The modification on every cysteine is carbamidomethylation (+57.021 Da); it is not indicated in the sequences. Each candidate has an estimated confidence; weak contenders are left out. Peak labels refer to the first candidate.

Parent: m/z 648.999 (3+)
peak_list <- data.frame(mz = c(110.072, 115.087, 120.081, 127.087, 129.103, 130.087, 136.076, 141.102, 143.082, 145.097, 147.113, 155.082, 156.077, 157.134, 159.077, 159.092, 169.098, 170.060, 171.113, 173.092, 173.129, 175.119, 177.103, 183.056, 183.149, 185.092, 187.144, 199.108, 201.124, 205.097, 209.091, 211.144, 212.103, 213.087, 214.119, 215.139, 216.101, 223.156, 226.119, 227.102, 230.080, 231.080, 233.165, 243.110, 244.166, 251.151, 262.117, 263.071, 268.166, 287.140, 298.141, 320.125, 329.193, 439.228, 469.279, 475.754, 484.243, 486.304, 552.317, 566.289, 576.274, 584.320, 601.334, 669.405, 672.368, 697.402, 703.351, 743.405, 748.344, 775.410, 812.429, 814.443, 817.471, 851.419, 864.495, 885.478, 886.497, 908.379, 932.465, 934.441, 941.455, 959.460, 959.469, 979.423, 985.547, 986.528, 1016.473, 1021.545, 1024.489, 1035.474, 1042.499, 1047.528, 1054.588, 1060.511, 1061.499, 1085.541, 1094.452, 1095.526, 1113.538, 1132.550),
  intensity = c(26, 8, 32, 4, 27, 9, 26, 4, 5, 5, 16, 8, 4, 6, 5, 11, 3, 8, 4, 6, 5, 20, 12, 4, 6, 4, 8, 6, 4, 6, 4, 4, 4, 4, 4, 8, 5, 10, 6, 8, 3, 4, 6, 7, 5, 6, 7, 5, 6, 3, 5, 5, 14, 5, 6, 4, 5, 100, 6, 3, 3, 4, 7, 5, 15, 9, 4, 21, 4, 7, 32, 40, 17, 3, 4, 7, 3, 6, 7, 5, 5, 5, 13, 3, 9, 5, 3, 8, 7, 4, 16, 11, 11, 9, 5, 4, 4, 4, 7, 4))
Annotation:
- y1, 175.12
- y4, 486.30
- y5, 601.33
- y6, 672.37
- y7, 743.41
- y8, 814.44
- y9, 885.48
- y10, 986.53
- b2, 173.09
- b3, 329.19
- b6, 584.32
- b7, 697.40
- b8, 812.43
- b9, 959.46
- b10, 1060.51
- y4-NH3, 469.28
- b2-H2O, 155.08
- b9-H2O, 941.46
- b10-H2O, 1042.50
- b11-H2O, 1113.54
- a2, 145.10
- a7, 669.41
- AAA internal, 214.12
- M[+15.9949]TA internal, 320.13
- PGTLD internal, 484.24
Likeliest peptide: TARPGTLDM[+15.9949]TAAAADPLTR
Estimated confidence: 99%
Mods: oxidation on M9; Formula: C80H137N25O29S; Bonds covered: 13 of 18; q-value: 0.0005; Termini: one end was not made by the enzyme

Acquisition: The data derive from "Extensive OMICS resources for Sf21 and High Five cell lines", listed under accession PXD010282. Species listed for the study: Spodoptera frugiperda and Trichoplusia ni. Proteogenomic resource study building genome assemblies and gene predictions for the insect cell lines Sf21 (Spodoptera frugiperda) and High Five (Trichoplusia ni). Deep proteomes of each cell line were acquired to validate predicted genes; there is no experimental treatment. Conditions of this sample: strain: Sf21; material: cells; extract: tryptic peptides, high pH reversed-phase prefractionated; method: MaxQuant Andromeda peak list, HCD FTMS. For digestion, trypsin was used. Fragment m/z values are singly charged equivalents where a charge could be assigned, and as recorded otherwise.